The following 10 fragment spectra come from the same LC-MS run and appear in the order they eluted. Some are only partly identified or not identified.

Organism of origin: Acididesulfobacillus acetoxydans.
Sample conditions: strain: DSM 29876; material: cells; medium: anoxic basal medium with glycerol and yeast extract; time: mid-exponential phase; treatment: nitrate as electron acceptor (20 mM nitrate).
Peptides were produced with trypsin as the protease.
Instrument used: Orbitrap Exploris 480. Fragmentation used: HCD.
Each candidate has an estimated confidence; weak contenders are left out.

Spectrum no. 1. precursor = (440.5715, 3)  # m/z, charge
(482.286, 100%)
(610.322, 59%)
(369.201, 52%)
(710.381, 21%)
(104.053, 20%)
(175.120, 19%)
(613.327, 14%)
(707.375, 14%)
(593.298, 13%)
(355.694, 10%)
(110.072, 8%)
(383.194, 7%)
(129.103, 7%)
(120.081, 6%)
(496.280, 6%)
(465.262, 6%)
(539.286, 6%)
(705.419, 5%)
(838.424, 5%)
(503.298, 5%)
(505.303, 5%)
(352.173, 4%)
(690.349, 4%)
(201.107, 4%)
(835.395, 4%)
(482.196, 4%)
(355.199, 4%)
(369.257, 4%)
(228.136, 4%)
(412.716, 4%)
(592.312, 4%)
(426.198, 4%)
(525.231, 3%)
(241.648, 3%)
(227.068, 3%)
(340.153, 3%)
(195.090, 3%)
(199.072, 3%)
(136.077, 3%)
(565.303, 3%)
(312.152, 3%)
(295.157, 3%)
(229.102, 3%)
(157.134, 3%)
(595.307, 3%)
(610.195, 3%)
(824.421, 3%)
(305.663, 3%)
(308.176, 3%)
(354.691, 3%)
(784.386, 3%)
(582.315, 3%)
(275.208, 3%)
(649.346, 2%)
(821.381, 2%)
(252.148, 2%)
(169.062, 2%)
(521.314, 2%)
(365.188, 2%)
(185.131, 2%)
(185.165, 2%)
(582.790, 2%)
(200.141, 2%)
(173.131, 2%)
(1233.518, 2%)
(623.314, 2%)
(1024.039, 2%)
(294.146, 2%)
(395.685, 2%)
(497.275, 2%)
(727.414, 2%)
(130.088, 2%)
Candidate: ALS[Dehydrated]ELNPMLGHR
Conf.: tentative
Not ruled out: ALSE[Dehydrated]LNPMLGHR (tentative)
These differ only in where the modification sits.
Species: Acididesulfobacillus acetoxydans
Measured neutral mass: 1318.693 Da
Identified fragments for the leading candidate: imm. M (104.053); imm. H (110.072); a2 (157.134); y1 (175.120); b2 (185.131); internal-GH (195.090); internal-S[Dehydrated]E (199.072); internal-LN-CO (200.141); internal-PM-CO (201.107); internal-LN (228.136); internal-PM (229.102); y4²⁺ (241.648); internal-LGH (308.176); y3-NH3 (352.173); a4 (355.199); y6²⁺ (355.694); b4-H2O (365.188); y3 (369.201); b4 (383.194); y7²⁺ (412.716); internal-S[Dehydrated]ELN (426.198); y4-NH3 (465.262); y4 (482.286); b5 (496.280); b6-H2O (592.312); b6-NH3 (593.298); b6 (610.322); y5 (613.327); b7-NH3 (690.349); b7 (707.375); y6 (710.381); y7 (824.421); b8 (838.424)

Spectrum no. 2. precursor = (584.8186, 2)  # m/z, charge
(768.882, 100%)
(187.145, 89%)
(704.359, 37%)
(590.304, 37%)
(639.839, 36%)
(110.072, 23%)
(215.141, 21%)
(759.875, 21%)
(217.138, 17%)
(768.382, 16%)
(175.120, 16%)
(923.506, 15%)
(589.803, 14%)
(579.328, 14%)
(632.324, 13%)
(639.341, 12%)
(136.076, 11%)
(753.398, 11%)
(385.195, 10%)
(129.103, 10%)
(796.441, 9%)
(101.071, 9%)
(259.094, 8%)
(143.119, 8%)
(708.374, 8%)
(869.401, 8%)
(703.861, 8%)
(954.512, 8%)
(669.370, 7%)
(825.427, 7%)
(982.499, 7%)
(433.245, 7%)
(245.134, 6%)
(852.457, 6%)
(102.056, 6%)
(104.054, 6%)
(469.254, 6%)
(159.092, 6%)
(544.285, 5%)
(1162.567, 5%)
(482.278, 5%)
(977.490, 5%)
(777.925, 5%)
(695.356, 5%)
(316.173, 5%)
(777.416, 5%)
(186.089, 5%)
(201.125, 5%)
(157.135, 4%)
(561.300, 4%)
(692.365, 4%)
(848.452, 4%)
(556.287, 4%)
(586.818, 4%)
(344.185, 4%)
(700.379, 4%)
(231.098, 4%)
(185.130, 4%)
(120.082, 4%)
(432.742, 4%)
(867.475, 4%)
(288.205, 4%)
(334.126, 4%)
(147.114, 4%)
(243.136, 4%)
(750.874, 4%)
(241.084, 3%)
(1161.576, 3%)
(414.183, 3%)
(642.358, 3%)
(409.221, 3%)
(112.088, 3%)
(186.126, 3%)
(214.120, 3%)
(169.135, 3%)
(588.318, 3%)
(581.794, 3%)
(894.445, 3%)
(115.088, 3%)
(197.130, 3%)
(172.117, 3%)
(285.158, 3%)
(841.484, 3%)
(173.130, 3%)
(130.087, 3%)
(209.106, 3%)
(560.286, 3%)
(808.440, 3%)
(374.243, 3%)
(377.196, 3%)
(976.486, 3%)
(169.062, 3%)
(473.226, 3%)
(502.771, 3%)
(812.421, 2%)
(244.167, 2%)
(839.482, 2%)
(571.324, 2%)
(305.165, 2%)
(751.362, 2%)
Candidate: MLAVNYSTLR as its M+1 isotope
Conf.: leaning
Measured neutral mass: 1167.623 Da (M+1 peak)
Identified fragments: imm. M (104.054); imm. R-NH3 (112.088); imm. Y (136.076); y1 (175.120); a2 (217.138); b2 (245.134); y2 (288.205); b3 (316.173); y6²⁺ (377.196); y5 (639.341); y6 (753.398); y7 (852.457); y8 (923.506); b9-NH3 (976.486); b9-NH3 13C (977.490)

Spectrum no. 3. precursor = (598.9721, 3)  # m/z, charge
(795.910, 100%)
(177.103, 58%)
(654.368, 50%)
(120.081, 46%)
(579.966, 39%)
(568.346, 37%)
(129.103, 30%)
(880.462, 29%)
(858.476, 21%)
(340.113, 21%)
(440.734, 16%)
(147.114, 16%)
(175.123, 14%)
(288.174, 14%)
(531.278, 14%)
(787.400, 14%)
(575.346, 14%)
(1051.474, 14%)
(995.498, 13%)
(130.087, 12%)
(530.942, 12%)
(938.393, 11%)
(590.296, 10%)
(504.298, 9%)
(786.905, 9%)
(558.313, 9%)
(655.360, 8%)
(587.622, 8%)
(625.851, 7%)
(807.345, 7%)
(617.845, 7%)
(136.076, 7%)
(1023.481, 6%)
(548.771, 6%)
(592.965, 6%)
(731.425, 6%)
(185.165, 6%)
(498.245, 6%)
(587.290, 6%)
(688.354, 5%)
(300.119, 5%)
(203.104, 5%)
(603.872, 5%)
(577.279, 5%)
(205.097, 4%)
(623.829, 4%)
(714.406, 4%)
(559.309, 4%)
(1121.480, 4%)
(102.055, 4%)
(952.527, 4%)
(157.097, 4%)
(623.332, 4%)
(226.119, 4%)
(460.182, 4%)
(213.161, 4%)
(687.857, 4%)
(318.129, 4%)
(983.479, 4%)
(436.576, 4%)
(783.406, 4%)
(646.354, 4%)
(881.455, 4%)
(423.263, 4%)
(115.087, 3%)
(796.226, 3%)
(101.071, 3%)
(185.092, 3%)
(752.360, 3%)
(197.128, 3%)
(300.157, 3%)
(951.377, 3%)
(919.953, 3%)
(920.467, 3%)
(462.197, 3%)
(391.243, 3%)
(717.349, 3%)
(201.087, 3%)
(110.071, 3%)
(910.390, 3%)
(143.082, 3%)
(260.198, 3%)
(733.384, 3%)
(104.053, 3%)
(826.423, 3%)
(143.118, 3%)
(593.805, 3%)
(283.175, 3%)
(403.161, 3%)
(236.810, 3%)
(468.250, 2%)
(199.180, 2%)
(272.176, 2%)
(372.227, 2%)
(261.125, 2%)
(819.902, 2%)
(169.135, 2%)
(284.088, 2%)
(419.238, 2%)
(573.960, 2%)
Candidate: GFN[Ammonia-loss]GEGDKYLGVPFRR
Conf.: leaning
Measured neutral mass: 1793.894 Da
Identified fragments: imm. E (102.055); imm. F (120.081); internal-GV-CO (129.103); imm. Y (136.076); internal-GV (157.097); internal-VP-CO (169.135); a2 (177.103); internal-VP (197.128); b2 (205.097); internal-N[Ammonia-loss]GE (284.088); y4²⁺ (288.174); y8²⁺ (504.298); y14³⁺ (530.942); y14³⁺ 13C (531.278); y4-NH3 (558.313); y9²⁺ (568.346); y4 (575.346); y15³⁺ (579.966); precursor-H2O³⁺ (592.965); y10²⁺ (625.851); y11²⁺ (654.368); y6-NH3 (714.406); y6 (731.425); y14-H2O²⁺ (786.905); y14-NH3²⁺ (787.400); y14²⁺ (795.910); b9 (951.377); b11 (1121.480)

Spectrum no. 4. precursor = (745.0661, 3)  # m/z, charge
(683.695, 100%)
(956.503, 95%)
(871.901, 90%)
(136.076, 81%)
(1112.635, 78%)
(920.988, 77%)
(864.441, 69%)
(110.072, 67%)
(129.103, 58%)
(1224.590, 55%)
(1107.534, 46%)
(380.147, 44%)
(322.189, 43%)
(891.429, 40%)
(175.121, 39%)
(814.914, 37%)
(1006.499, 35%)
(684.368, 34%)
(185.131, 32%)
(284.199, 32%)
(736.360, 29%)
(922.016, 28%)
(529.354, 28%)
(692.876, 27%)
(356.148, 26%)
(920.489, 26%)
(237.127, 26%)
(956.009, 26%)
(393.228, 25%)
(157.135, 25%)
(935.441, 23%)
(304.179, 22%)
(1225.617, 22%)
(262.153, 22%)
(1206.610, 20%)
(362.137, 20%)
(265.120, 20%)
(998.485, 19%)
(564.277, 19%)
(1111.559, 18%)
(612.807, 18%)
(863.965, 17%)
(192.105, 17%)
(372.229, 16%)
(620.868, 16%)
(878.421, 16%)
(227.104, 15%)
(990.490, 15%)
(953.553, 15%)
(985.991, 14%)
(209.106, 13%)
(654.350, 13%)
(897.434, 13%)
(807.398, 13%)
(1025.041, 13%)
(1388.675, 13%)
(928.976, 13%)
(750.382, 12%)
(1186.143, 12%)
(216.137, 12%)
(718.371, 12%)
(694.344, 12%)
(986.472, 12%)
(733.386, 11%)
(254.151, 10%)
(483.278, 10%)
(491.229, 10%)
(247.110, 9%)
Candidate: AIHALVEDQVLEVEPGRN[Deamidated]SR
Conf.: leaning
Not ruled out: AIHALVEDQ[Deamidated]VLEVEPGRNSR (doubtful)
These differ only in where the modification sits.
Species: Acididesulfobacillus acetoxydans
Measured neutral mass: 2232.176 Da
Identified fragments for the leading candidate: imm. H (110.072); a2 (157.135); y1 (175.121); b2 (185.131); y2 (262.153); internal-ALV (284.199); b3-H2O (304.179); b3 (322.189); b4 (393.228); y18³⁺ (683.695); y12²⁺ (692.876); y13²⁺ (750.382); y14²⁺ (814.914); y15²⁺ (864.441); b17-NH3²⁺ (920.489); y16²⁺ (920.988); y17²⁺ (956.503); y18²⁺ (1025.041)

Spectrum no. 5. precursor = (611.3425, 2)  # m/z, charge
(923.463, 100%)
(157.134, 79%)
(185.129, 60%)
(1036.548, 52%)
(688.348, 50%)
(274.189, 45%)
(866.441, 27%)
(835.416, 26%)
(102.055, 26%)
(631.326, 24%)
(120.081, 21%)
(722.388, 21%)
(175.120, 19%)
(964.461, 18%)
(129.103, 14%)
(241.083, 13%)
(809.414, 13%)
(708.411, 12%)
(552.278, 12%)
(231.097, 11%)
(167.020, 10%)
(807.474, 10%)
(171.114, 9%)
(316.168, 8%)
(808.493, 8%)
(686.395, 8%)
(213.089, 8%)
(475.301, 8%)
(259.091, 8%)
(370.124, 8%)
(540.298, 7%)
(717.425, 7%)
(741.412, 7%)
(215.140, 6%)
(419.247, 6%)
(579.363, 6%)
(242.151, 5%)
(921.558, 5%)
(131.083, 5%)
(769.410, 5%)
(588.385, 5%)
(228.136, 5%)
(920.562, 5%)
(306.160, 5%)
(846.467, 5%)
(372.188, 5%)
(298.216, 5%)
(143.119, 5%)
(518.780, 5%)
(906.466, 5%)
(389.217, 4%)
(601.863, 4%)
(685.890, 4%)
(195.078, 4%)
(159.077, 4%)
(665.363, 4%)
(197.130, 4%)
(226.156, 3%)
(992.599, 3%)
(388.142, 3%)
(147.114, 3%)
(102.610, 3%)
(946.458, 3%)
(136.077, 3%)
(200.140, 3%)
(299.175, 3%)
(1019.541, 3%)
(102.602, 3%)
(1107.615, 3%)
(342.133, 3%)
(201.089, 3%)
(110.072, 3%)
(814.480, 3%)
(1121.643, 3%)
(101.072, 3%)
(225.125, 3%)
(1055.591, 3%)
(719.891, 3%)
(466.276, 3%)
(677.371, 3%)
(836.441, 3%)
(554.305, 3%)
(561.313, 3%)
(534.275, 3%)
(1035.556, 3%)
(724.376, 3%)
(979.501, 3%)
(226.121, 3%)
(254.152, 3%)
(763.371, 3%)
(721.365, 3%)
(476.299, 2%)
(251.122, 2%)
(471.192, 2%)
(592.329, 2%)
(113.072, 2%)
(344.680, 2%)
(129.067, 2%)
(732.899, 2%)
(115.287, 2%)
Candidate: AILGGSGLYDVR as its M+1 isotope
Conf.: confident
Species: Acididesulfobacillus acetoxydans
Measured neutral mass: 1220.670 Da (M+1 peak)
Identified fragments: imm. Y (136.077); internal-LG-CO (143.119); a2 (157.134); internal-LG (171.114); y1 (175.120); b2 (185.129); internal-LGG (228.136); y2 (274.189); b3 (298.216); y3-NH3 (372.188); y3 (389.217); y10²⁺ (518.780); y4-H2O (534.275); y4 (552.278); y5 (665.363); y6 (722.388); y7 (809.414); y8 (866.441); y9 (923.463); y10 (1036.548)

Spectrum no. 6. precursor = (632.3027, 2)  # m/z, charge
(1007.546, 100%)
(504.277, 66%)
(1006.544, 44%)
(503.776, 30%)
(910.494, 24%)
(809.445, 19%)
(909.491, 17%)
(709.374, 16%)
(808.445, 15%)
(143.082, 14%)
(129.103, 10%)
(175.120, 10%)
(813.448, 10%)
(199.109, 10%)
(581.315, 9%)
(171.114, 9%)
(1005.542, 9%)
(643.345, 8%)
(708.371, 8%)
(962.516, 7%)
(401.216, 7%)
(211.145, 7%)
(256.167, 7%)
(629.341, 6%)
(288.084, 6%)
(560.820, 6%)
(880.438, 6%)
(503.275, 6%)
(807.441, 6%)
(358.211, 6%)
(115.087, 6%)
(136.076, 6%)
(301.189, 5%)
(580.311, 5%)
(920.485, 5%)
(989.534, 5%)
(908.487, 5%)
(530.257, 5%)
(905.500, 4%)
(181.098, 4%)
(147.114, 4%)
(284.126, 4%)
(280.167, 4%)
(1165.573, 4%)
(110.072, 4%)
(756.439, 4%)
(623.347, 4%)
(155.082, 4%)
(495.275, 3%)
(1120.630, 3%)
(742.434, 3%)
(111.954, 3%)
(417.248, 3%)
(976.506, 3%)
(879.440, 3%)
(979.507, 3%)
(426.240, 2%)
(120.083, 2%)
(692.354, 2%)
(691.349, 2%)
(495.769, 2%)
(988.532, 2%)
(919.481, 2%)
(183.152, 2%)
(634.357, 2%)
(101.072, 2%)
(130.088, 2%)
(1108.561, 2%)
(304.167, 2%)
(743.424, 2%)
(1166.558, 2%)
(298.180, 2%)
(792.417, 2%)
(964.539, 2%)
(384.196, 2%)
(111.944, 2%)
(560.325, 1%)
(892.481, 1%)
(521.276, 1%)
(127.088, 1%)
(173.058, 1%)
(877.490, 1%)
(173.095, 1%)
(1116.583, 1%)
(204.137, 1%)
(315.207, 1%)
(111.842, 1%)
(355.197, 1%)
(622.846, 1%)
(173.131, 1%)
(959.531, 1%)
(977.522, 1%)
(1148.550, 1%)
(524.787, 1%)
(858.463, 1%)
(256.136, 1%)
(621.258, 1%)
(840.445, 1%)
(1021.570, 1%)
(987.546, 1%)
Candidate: N[Deamidated]GDYGLLEPER
Conf.: fairly confident
Species: Acididesulfobacillus acetoxydans
Measured neutral mass: 1262.591 Da
Identified fragments: imm. Y (136.076); b2 (173.058); y1 (175.120); b3 (288.084); y2 (304.167); y3-NH3 (384.196); y3 (401.216); y4 (530.257); b6 (621.258); y5 (643.345); y6 (756.439); y7 (813.448); y8 (976.506); y10 (1148.550)

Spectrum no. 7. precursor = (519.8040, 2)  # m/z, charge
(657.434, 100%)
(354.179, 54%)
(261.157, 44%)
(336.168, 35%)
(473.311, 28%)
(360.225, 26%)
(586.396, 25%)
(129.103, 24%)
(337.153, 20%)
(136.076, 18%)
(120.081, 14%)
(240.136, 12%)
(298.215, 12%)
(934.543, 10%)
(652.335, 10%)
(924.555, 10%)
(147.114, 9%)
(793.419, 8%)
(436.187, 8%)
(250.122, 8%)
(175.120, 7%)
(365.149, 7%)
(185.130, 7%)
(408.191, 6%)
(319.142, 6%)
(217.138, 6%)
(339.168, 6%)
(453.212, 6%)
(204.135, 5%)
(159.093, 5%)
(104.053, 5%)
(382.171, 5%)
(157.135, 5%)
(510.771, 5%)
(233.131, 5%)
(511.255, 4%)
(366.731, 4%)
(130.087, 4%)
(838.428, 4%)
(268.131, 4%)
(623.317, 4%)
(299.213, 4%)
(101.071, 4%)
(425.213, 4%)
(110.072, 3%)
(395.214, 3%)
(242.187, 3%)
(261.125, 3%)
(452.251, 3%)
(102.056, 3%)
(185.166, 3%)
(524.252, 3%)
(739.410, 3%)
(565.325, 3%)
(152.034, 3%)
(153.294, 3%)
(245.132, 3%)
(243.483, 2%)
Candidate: ND[Dehydrated]GIAILVGGK
Conf.: fairly confident
Species: Acididesulfobacillus acetoxydans
Measured neutral mass: 1037.593 Da
Identified fragments: y1-H2O (129.103); y1-NH3 (130.087); y1 (147.114); internal-IA-CO (157.135); internal-IA (185.130); y2 (204.135); y3 (261.157); internal-D[Dehydrated]GI (268.131); internal-IAI (298.215); internal-D[Dehydrated]GIA (339.168); a4 (354.179); y4 (360.225); b4-NH3 (365.149); b4 (382.171); a5 (425.213); b5-NH3 (436.187); b5 (453.212); y5 (473.311); y6 (586.396); y7 (657.434); y10 (924.555)

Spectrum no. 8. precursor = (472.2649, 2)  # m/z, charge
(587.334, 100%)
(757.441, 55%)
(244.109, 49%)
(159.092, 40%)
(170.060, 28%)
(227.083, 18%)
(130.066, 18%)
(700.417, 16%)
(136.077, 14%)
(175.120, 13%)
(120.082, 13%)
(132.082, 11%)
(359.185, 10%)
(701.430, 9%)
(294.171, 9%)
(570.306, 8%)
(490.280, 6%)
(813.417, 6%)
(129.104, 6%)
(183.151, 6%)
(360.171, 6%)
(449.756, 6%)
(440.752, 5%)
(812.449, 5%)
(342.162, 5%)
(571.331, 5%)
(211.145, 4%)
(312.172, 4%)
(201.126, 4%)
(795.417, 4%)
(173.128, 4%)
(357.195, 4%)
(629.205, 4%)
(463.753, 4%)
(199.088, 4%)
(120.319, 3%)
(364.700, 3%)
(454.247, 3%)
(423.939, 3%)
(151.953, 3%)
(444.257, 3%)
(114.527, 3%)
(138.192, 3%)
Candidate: WGLPIW[Oxidation]R
Conf.: leaning
Measured neutral mass: 942.515 Da
Identified fragments: imm. W (159.092); y1 (175.120); internal-LP-CO (183.151); internal-LP (211.145); b2 (244.109); y4²⁺ (294.171); b3 (357.195); y2-H2O (359.185); y2-NH3 (360.171); b4 (454.247); precursor-NH3²⁺ (463.753); y3 (490.280); y4-NH3 (570.306); y4 (587.334); y5 (700.417); y6 (757.441)

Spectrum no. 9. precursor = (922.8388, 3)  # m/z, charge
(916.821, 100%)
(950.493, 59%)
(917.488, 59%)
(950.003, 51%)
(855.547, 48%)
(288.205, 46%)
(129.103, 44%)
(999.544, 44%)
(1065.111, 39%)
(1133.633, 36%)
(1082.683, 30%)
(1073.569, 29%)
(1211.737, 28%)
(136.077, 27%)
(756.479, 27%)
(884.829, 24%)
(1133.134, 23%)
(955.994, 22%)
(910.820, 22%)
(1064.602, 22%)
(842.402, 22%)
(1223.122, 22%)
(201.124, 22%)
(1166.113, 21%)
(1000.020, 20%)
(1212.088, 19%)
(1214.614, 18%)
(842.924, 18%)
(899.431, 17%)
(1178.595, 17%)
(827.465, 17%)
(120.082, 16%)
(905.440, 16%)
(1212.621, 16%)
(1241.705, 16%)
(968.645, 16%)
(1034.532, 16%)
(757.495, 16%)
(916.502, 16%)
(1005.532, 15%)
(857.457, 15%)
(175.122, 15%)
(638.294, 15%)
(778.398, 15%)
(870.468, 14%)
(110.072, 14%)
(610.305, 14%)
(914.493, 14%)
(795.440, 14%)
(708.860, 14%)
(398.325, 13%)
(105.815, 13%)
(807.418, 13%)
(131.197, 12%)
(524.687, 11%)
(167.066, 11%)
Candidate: DGLSQHTSITKEEKENLVNLIAVAR as its M+1 isotope
Conf.: fairly confident
Species: Acididesulfobacillus acetoxydans
Measured neutral mass: 2765.495 Da (M+1 peak)
Identified fragments: imm. H (110.072); y1 (175.122); b6 (638.294); y7 (756.479); y22³⁺ (827.465); b15²⁺ (842.402); y8 (855.547); b16²⁺ (899.431); precursor-H2O³⁺ (916.502); precursor-NH3³⁺ (916.821); b17²⁺ (955.994); y9 (968.645); b18²⁺ (1005.532); y19²⁺ (1064.602); y19²⁺ 13C (1065.111); y10 (1082.683); y20²⁺ (1133.134); y20²⁺ 13C (1133.633); y11 (1211.737)

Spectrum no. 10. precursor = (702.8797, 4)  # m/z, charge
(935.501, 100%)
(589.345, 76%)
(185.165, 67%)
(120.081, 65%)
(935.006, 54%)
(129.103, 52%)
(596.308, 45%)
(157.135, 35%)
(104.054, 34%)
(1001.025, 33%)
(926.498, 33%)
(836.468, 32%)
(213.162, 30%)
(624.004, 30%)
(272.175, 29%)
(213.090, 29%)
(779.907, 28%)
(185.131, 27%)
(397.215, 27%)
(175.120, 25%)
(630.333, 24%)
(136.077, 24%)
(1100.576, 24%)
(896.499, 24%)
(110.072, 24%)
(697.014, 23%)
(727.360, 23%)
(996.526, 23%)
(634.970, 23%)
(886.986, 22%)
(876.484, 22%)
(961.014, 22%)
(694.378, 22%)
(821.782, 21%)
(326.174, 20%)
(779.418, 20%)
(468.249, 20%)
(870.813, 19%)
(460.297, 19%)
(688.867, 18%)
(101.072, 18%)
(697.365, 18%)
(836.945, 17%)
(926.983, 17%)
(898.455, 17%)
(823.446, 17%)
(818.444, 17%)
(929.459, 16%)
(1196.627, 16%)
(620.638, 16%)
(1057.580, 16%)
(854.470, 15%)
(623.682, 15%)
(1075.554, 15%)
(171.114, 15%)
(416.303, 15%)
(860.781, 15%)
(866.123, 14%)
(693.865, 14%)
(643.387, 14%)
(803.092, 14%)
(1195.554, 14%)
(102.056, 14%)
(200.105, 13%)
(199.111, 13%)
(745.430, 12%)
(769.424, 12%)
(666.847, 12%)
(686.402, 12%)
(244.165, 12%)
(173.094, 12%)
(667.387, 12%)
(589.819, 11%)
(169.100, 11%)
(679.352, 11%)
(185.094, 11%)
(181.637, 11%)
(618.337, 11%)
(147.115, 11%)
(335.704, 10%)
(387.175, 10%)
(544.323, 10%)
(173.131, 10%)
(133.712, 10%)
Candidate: VIPDLAAQMPTISNN[Deamidated]GKTYTFELRK
Conf.: leaning
Not ruled out: VIPDLAAQMPTISN[Deamidated]NGKTYTFELRK (doubtful)
These differ only in where the modification sits.
Measured neutral mass: 2807.490 Da
Identified fragments for the leading candidate: imm. Q (101.072); imm. E (102.056); imm. M (104.054); imm. F (120.081); y1-H2O (129.103); imm. Y (136.077); y1 (147.115); a2 (185.165); b2 (213.162); internal-IPD (326.174); internal-PDLA (397.215); y3 (416.303); internal-PDLAA (468.249); internal-PDLAAQ (596.308); y16³⁺ (624.004); y13²⁺ (779.907); y23³⁺ (866.123); y16-H2O²⁺ (926.498); b18²⁺ (926.983); y16²⁺ (935.501); y17²⁺ (1001.025); y8 (1057.580); y19²⁺ (1100.576)